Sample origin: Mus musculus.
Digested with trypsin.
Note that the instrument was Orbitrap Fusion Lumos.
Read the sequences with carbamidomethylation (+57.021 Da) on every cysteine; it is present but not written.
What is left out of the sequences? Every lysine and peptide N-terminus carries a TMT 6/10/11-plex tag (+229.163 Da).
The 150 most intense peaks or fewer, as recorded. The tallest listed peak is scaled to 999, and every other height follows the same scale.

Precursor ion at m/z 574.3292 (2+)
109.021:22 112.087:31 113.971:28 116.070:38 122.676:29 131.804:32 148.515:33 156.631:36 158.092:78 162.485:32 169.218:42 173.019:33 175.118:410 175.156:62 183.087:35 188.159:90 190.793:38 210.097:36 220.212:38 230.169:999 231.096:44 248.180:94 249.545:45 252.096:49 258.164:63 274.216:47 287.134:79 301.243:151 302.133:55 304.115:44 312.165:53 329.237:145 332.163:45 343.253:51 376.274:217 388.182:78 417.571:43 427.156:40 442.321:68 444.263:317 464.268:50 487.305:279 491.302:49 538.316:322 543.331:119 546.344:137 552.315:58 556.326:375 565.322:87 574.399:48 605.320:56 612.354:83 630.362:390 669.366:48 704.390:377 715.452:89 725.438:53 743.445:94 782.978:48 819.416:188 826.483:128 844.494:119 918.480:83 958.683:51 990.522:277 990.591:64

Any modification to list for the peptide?
None.

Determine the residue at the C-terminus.
Arginine, written R.

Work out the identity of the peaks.
112.087  imm. R-NH3
158.092  y1-NH3
175.118  y1
230.169  whole tag
287.134  y2-NH3
301.243  a1
302.133  int. DVS
329.237  b1
388.182  y3-NH3
444.263  b2
543.331  b3
565.322  precursor-H2O^2
605.320  y5
612.354  b4-H2O
630.362  b4
704.390  y6
715.452  a5
725.438  b5-H2O
743.445  b5
819.416  y7
826.483  b6-H2O
844.494  b6

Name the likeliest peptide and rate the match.
VDVSLTER
Est. probability: 99%
Could also be: none in contention

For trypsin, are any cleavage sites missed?
Missed cleavages: none.

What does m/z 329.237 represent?
Assignment for m/z 329.237: b1, i.e. the first residue (V), charge 1+.

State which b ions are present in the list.
b1, b2, b3, b4, b5 and b6.

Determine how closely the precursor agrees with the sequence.
With a calculated m/z of 574.3296, the error comes to -0.8 ppm.